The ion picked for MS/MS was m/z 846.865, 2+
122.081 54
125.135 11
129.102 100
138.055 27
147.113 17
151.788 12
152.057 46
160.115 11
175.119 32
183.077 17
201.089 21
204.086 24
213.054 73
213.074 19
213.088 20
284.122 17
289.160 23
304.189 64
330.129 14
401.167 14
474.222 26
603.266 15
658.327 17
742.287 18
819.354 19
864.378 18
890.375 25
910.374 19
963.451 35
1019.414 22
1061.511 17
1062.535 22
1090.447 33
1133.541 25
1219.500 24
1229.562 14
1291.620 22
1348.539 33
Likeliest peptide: SEKEEAEAC[Carboxymethyl]PAWER
Reliability: 0.99
Competing matches: -
Elemental formula: C70H105N19O28S; Share of listed intensity explained: 27%; Backbone bonds with an ion: 8 of 13; Taxon: Callithrix jacchus; Precursor neutral mass: 1691.715 Da
Peak identities: 175.12 = y1, 330.13 = EEA internal, 401.17 = EAEA internal, 474.22 = b4, 603.27 = b5, 658.33 = y5, 819.35 = y6, 890.38 = y7, 1019.41 = y8, 1090.45 = y9, 1219.50 = y10, 1348.54 = y11

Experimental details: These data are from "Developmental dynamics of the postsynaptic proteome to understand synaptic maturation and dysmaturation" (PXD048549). Species listed for the study: Callithrix jacchus and Mus musculus. Recorded for this sample: health: normal; time: adult; extract: postsynaptic density fraction. Enzymatic digestion was performed using trypsin. Fragmentation was carried out by HCD, with Q Exactive HF-X as the instrument.